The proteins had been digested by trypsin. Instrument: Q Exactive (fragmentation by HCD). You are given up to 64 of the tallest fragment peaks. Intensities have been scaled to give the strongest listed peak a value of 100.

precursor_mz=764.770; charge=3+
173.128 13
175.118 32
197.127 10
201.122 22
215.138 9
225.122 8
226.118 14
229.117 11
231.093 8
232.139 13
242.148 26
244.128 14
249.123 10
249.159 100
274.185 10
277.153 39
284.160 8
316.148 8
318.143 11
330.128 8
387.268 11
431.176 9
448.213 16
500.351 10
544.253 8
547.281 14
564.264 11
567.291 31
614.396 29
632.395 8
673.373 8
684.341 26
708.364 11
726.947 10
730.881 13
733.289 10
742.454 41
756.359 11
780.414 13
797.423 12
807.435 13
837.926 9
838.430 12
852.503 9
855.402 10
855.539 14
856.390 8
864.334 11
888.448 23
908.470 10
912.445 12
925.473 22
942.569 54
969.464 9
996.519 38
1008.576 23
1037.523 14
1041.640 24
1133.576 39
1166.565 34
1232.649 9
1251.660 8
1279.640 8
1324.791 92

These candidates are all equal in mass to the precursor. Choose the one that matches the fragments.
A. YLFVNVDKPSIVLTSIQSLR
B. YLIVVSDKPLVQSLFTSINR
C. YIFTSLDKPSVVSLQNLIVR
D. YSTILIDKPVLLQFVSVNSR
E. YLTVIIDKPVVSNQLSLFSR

The answer is YIFTSLDKPSVVSLQNLIVR, option C. Ion matches (b and y): 3 for A, 3 for B, 14 for C, 1 for D and 3 for E.

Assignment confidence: 0.99
Fragment annotation:
175.118 y1 +R
274.185 y2 +V
387.268 y3 +I
500.351 y4 +L
614.396 y5 +N
742.454 y6 +Q
855.539 y7 +L
942.569 y8 +S
1041.640 y9 +V
1324.791 y12 +PSV
726.947 y13++ +K
1008.576 y18++
277.153 b2 +YI
1251.660 b11
249.159 a2
173.128 internal-SL-CO
201.122 internal-SL
229.117 internal-LD
244.128 internal-DK
249.123 internal-FT
284.160 internal-PSV
316.148 internal-SLD
Probable co-eluting peptide: LQVEHTVTEEITDVDLVHAQIHVSEGR, charge 4, m/z 764.40; its peaks: y2 232.139, b2 242.148, y4 448.213, y5 547.281, y6 684.341, b6 708.364, y7 797.423, b7 807.435, y9 996.519, b9 1037.523, y10 1133.576, b10 1166.565, y11 1232.649, b11 1279.640